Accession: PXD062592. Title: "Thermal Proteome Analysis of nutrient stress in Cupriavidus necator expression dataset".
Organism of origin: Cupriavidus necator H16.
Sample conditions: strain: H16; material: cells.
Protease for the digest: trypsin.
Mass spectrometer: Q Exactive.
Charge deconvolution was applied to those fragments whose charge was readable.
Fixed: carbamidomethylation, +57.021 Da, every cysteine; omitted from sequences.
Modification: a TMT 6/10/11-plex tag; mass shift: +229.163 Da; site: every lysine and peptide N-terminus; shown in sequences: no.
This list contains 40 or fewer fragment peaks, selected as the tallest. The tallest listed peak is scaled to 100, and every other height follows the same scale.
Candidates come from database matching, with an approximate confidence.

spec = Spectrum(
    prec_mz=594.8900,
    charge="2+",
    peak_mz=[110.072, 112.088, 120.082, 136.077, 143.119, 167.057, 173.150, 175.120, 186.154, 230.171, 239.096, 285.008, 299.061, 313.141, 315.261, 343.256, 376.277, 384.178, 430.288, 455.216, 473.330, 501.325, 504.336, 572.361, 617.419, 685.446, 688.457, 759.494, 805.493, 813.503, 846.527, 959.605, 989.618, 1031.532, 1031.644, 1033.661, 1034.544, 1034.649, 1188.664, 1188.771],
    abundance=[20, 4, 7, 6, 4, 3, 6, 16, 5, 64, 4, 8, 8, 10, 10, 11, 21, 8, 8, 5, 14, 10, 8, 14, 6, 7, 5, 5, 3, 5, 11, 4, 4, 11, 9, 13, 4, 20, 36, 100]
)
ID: LSAALQK
Assignment confidence: 99%
Modifications: only the fixed ones
Chemical formula: C48[13C]8H99N11[15N]2O14
Precursor mass error: +0.9 ppm
Bonds covered: 6 of 6
From protein: Probable extra-cytoplasmic solute receptor (H16_A0198, Q0KF71)
Position in protein: 270-276
Order taken from the database: none
Ion assignments:
tag ion 230.171
a1+ 315.261
b1+ 343.256
y1+ 376.277
b2+ 430.288
a3+ 473.330
b3+ 501.325
y2+ 504.336
b4+ 572.361
y3+ 617.419
b5+ 685.446
y4+ 688.457
y5+ 759.494
b6+ 813.503
y6+ 846.527
precursor+ 1188.771